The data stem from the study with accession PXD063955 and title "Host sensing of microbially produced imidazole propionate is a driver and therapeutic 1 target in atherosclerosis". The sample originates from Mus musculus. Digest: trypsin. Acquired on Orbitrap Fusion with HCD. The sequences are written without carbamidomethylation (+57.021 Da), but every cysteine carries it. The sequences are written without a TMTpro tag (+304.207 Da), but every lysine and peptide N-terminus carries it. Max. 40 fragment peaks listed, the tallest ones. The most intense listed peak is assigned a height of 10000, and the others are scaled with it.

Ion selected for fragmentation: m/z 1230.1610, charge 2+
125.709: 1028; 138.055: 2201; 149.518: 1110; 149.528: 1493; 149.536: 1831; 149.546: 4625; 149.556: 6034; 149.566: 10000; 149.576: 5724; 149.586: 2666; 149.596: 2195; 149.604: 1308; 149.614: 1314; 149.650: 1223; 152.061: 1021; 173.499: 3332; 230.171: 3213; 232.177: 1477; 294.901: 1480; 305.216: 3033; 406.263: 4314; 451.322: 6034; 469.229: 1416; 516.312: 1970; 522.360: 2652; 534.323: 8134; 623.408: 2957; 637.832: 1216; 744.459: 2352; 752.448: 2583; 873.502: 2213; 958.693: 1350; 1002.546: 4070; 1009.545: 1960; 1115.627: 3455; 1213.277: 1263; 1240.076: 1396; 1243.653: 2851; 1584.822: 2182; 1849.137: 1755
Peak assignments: cleaved tag (305.22), b1 (406.26), y1 (451.32), int. PLEE (469.23), b2-H2O (516.31), y2 (522.36), b2 (534.32), y3 (623.41), b4 (744.46), y4 (752.45), b5 (873.50), b6 (1002.55), y6 (1009.55), b7 (1115.63), y8 (1243.65)
Best match: TQPLEELTSFQEETAK
Estimated confidence: firm
Molecular formula: C96[13C]14H177N21[15N]4O37
Calculated monoisotopic mass: 2458.3088 Da
Precursor error: -0.6 ppm
Matched intensity: 44%
Source protein: Proliferation marker protein Ki-67 (Mki67, E9PVX6)
Organism: Mus musculus
Observed mass: 2458.307 Da
Residues whose order the peaks leave open: P3-L4, S9-F10, Q11-E12